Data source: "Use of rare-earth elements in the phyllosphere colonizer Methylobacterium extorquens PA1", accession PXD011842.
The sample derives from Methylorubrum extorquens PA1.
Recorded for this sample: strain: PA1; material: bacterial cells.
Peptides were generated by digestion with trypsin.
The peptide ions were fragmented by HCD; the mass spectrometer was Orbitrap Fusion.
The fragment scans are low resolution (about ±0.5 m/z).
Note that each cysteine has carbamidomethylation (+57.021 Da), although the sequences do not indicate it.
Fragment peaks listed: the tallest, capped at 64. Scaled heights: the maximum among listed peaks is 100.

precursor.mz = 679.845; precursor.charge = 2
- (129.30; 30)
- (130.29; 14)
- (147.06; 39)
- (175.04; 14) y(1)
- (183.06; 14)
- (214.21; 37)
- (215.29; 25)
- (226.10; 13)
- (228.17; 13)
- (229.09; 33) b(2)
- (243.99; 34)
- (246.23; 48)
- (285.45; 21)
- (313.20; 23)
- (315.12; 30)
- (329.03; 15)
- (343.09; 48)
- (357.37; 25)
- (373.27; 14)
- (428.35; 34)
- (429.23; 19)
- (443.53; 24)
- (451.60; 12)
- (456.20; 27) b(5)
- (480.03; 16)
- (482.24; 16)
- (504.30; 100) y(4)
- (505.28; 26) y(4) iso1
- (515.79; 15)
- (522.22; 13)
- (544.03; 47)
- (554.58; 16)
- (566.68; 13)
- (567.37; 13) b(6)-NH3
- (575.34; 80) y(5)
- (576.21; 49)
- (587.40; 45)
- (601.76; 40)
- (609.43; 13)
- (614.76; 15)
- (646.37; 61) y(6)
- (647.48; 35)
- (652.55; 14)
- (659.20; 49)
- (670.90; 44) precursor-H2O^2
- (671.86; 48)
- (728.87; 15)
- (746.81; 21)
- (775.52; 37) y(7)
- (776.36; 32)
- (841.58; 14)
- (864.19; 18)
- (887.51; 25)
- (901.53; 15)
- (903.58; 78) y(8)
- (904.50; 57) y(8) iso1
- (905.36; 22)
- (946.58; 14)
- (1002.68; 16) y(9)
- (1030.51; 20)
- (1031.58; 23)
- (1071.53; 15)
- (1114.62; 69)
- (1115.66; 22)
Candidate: LDAGVQEAAPMTR
Assignment confidence: 0.90
Modified residues: none
Monoisotopic mass: 1357.6660 Da
Intensity explained: 31%
Cleavages seen: 8 of 12
Observed mass: 1357.675 Da